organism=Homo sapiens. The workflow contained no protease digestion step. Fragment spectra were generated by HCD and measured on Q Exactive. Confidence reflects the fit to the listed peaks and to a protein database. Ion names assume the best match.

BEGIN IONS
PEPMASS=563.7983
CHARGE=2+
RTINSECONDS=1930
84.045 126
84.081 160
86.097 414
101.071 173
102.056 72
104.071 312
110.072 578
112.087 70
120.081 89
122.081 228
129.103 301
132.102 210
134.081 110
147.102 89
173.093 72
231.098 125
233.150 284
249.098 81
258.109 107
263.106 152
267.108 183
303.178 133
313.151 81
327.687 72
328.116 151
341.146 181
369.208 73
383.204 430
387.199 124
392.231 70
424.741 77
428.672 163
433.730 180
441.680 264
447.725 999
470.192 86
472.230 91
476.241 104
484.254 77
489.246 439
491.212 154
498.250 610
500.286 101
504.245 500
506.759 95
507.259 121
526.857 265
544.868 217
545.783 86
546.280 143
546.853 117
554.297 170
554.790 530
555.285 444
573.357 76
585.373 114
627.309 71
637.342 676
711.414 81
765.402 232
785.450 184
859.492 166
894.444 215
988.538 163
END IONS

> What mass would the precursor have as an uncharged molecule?
The calculation (m/z − 1.00728) × 2 returns 1125.582 Da.

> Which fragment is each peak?
84.045 → imm E-H2O
86.097 → imm L/I
101.071 → imm Q
102.056 → imm E
110.072 → imm H
112.087 → imm R-NH3
132.102 → y1
231.098 → b2
233.150 → y2
258.109 → internal-QE
383.204 → b6++
387.199 → b3
447.725 → b7++
489.246 → b8-H2O++
498.250 → b8++
500.286 → b4
554.790 → precursor-H2O++
555.285 → precursor-NH3++
627.309 → y5
637.342 → b5
765.402 → b6
894.444 → b7

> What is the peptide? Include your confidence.
TERIHQETL [firm, 99%]

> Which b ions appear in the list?
b2, b3, b4, b5, b6, b7 and b8.

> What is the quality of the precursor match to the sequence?
m/z calculated: 563.7962. Resulting error: +3.7 ppm.

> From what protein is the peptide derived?
Basal body-orientation factor 1 (BBOF1, Q8ND07), residues 173 to 181.

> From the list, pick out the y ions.
y1, y2 and y5.